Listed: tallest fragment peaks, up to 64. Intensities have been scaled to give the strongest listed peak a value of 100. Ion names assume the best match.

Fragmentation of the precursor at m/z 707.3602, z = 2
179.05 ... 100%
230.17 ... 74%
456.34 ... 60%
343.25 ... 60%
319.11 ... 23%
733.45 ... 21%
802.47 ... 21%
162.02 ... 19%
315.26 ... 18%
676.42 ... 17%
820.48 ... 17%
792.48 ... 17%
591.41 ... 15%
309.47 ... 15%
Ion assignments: 179.05 y1+ | 343.25 b1+ | 456.34 b2+ | 676.42 b4+ | 733.45 b5+ | 820.48 b6+ | 319.11 y3-H2O+ | 802.47 b6-H2O+ | 315.26 a1+ | 591.41 a3+ | 792.48 a6+ | 230.17 whole tag
Possible sequences:
#1 (tmt)-IIYGGSVTGGTC(cam) | 99%
Molecular formula: C58[13C]4H101N14[15N]O20S; Theoretical neutral mass: 1412.7173 Da; Matched intensity: 93%; Cleavages seen: 6 of 11; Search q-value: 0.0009; Organism: Danio rerio; Cleavage: one end was not made by the enzyme

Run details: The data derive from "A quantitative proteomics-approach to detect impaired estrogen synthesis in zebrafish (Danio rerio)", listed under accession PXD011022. Organism(s): Danio rerio. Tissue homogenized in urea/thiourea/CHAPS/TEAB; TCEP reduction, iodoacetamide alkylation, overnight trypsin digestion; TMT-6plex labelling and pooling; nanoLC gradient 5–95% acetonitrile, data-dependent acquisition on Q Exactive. Sample conditions: material: liver; time: 21 days exposure. Digested with trypsin. Mass spectrometer: Q Exactive.